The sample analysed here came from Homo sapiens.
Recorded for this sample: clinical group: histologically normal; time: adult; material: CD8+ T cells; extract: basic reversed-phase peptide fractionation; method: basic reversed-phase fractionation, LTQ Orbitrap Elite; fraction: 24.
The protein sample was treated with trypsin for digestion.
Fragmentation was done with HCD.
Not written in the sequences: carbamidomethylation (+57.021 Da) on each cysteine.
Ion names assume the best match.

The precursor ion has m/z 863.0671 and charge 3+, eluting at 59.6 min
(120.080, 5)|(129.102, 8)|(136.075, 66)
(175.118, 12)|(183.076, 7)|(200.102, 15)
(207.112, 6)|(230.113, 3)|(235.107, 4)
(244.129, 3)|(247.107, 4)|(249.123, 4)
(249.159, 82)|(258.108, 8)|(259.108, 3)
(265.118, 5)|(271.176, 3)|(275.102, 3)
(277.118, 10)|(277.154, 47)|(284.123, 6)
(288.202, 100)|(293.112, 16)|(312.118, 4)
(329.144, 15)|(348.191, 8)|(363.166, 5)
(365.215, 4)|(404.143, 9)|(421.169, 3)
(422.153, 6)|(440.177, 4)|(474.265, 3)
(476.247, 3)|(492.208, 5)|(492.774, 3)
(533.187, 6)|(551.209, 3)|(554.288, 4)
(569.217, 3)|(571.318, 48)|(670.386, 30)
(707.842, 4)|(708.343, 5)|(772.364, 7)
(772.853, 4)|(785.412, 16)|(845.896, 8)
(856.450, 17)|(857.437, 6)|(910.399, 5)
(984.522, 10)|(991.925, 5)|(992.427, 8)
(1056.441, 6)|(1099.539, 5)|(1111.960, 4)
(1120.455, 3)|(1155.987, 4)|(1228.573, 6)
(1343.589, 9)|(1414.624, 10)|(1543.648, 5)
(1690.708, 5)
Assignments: y1 at 175.118 | y2 at 288.202 | y4 at 474.265 | y5 at 571.318 | y6 at 670.386 | y7 at 785.412 | y8 at 856.450 | y9++ at 492.774 | y13++ at 707.842 | y14++ at 772.364 | y15++ at 845.896 | b2 at 277.154 | b3 at 348.191 | b4 at 476.247 | y2-NH3 at 271.176 | y5-NH3 at 554.288 | a2 at 249.159 | int AQ at 200.102 | int YA-CO at 207.112 | int QE-CO at 230.113 | int YA at 235.107 | int DK at 244.129 | int EF-CO at 249.123 | int QE at 258.108 | int EF-H2O at 259.108 | int EY-CO at 265.118 | int EY-H2O at 275.102 | int EF at 277.118 | int PAD at 284.123 | int EY at 293.112 | int AQE at 329.144 | int YAQ at 363.166 | int EYE-H2O at 404.143 | int QEY at 421.169 | int EYE at 422.153 | int YEF at 440.177 | int YAQE at 492.208 | imm. F at 120.080 | imm. Y at 136.075 | y13++ 13C at 708.343
Top candidate: LYAQEYEFEADEDKADVPADIR - very strong
Mods: none
Molecular formula: C114H167N27O42
Precursor mass error: +1.3 ppm
Share of listed intensity explained: 82%
Source protein: Proline-rich protein 12 (PRR12, Q9ULL5)
Location: 1094-1115
Order not fixed by the main ion series: L1-Y2, E5-E7, A10-D13, A19-D20